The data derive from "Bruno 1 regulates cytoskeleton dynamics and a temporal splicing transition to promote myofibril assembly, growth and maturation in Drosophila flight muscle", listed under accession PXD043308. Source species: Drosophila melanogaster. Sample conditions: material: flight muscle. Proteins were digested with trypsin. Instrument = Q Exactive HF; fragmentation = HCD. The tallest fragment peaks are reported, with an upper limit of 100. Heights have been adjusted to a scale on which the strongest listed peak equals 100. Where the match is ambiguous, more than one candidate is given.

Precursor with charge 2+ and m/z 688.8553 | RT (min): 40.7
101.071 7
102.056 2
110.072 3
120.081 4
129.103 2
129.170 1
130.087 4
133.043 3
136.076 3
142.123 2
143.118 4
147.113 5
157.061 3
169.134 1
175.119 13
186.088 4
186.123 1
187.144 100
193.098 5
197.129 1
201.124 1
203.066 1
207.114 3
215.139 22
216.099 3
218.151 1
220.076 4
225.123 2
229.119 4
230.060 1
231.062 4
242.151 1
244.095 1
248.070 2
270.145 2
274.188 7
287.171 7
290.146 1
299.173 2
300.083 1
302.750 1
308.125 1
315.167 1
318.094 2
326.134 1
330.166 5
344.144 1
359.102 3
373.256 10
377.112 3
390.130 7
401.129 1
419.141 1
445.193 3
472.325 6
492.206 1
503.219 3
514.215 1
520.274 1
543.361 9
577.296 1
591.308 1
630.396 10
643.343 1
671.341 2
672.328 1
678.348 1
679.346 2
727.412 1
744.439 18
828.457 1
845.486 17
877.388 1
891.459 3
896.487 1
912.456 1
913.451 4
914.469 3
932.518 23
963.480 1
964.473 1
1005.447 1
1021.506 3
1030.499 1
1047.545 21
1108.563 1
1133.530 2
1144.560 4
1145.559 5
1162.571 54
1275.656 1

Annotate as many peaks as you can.
y1 175.119
y2 274.188
y3 373.256
y4 472.325
y5 543.361
y6 630.396
y7 744.439
y8 845.486
y9 932.518
y10 1047.545
y11 1162.571
y12 1275.656
b2 215.139
b3 330.166
b4 445.193
y7-17 727.412
y8-17 828.457
y11-18 1144.560
b2-18 197.129
b5-18 514.215
a2 187.144
internal-LD-28 201.124
internal-DS 203.066
internal-TN 216.099
internal-LD 229.119
internal-DD 231.062
internal-DDS-18 300.083
internal-DDS 318.094
internal-LDD 344.144
internal-DDST 419.141

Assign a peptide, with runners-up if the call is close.
TLDDSTNSAVVVR (99%)

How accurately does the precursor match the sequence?
That is an error of +1.3 ppm, since the calculated m/z is 688.8544.

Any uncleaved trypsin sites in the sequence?
Zero.

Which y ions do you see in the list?
y1, y2, y3, y4, y5, y6, y7, y8, y9, y10, y11 and y12.